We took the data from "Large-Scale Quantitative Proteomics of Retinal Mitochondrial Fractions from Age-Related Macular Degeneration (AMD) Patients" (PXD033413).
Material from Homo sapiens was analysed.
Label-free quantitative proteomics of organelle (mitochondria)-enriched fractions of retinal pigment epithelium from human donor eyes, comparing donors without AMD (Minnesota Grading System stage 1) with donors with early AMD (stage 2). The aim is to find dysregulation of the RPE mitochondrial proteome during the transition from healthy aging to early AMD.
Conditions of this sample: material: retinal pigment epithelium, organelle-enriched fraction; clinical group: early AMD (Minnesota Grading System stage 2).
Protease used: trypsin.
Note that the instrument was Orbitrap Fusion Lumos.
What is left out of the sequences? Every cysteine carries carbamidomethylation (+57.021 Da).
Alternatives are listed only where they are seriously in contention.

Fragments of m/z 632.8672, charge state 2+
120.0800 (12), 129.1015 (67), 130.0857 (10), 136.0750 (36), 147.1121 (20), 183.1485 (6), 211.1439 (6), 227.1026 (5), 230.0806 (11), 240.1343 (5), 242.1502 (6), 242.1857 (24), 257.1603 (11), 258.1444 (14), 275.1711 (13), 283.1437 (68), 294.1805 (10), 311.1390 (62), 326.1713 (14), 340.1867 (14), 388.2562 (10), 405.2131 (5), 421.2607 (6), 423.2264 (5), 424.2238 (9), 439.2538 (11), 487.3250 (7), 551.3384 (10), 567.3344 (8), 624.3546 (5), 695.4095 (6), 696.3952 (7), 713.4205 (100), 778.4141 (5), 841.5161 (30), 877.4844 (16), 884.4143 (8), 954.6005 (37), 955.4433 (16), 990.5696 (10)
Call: YFLKPEVLQK (confidence 0.99)
Chemical formula: C62H97N13O15
Error: -2.3 ppm
Explained intensity: 87%
Protein: Neutral cholesterol ester hydrolase 1 (NCEH1, Q6PIU2)
Position in protein: 168-177
Annotation: 147.1121 [y1 +K] | 275.1711 [y2 +Q] | 388.2562 [y3 +L] | 487.3250 [y4 +V] | 713.4205 [y6 +PE] | 841.5161 [y7 +K] | 421.2607 [y7²⁺] | 954.6005 [y8 +L] | 551.3384 [y9²⁺ +F] | 311.1390 [b2 +YF] | 424.2238 [b3 +L] | 778.4141 [b6 +KPE] | 877.4844 [b7 +V] | 990.5696 [b8 +L] | 129.1015 [y1-H2O] | 130.0857 [y1-NH3] | 257.1603 [y2-H2O] | 258.1444 [y2-NH3] | 695.4095 [y6-H2O] | 696.3952 [y6-NH3] | 283.1437 [a2] | 624.3546 [parent-NH3²⁺] | 227.1026 [internal PE] | 242.1502 [internal LQ] | 242.1857 [internal LK] | 326.1713 [internal PEV] | 439.2538 [internal PEVL] | 120.0800 [Imm-F] | 136.0750 [Imm-Y]